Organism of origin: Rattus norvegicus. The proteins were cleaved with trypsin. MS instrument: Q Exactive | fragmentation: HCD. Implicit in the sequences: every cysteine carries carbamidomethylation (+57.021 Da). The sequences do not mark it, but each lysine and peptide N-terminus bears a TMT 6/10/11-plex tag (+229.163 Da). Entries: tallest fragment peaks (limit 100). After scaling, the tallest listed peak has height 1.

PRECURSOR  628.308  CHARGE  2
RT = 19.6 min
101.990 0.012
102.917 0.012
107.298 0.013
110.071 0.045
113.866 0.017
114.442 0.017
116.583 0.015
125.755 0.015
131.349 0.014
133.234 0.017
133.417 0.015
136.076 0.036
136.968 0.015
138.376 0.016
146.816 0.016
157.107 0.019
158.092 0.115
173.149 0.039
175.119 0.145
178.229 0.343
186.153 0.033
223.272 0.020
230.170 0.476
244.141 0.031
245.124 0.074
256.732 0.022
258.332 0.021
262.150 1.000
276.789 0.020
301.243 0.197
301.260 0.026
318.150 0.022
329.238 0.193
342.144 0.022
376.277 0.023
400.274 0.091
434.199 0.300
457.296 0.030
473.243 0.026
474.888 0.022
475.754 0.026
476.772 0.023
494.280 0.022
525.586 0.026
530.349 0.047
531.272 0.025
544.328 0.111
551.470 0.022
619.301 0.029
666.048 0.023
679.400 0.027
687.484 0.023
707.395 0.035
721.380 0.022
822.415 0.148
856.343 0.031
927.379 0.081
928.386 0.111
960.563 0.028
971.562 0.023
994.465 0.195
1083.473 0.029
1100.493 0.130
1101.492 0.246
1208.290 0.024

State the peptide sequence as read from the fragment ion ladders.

The precursor appears at m/z 628.308 with charge 2+; its neutral mass is 1254.601 Da.

Reading from the C-terminal end, the y series starts at water plus a proton (19.018):
y1 175.119: +156.101 = R
y2 262.150: +87.031 = S
y4 434.199: +172.049 = a mass that would fit D + G
y 856.343: +422.144 = a gap, not read here
y 927.379: +71.036 = A
Mass difference, last y ion to MH+: 328.23 = V with the terminal +229.16

b ladder as read from the N-terminus, with a proton (1.007) as the base:
b1 329.238: +328.231 = V with the terminal +229.16
b2 400.274: +71.036 = A
b3 457.296: +57.022 = G
b4 544.328: +87.032 = S
b5 707.395: +163.067 = Y
b6 822.415: +115.020 = D
b8 994.465: +172.050 = a mass that would fit D + G
Difference between MH+ less water and the last b ion: 243.13 = a mass that would fit R + S

Sequence with mass gaps: VAGSYD{172.050}SR.

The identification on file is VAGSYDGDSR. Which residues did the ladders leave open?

- GD: calculated 172.048, observed 172.050
Whole peptide: calculated 1254.604 Da, measured 1254.601.

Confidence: 0.99
Annotated peaks:
mz,ion
136.076,immonium Y
157.107,y1-H2O
158.092,y1-NH3
175.119,y1
230.170,whole tag
244.141,y2-H2O
245.124,y2-NH3
262.150,y2
301.243,a1
329.238,b1
400.274,b2
434.199,y4
457.296,b3
544.328,b4
619.301,parent-H2O 2+
679.400,a5
707.395,b5
822.415,b6
856.343,y8
927.379,y9
994.465,b8